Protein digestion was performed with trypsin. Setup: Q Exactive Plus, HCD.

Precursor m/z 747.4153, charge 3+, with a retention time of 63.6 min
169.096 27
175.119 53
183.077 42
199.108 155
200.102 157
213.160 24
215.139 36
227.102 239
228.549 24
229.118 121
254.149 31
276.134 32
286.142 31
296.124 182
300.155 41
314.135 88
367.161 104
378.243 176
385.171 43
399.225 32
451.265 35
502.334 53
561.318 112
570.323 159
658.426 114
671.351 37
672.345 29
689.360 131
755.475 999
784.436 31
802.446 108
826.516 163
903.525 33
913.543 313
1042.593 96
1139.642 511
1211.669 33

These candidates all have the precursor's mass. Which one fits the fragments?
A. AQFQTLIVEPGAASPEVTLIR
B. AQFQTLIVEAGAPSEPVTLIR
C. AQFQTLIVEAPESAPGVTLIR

It is C, AQFQTLIVEAPESAPGVTLIR. Matching b and y ions: 5 for A, 7 for B and 13 for C.

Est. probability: 0.99
Labelled peaks:
- y7, 755.475
- y11, 1139.642
- y9, 913.543
- int. PE, 227.102
- int. PES-H2O, 296.124
- y7^2, 378.243
- y8, 826.516
- y11^2, 570.323
- b2, 200.102
- int. PE-CO, 199.108
- b6, 689.360
- int. VE, 229.118
- y6, 658.426
- y11-H2O^2, 561.318
- b7, 802.446
- y10, 1042.593
- int. PES, 314.135
- y1, 175.119
- y4, 502.334
- int. APES, 385.171
- b2-NH3, 183.077
- int. VEA, 300.155
- b6-H2O, 671.351
- int. TL, 215.139
- int. QF, 276.134
- b7-H2O, 784.436
- int. PGV, 254.149
- b6-NH3, 672.345
- int. AP, 169.096
- int. IV, 213.160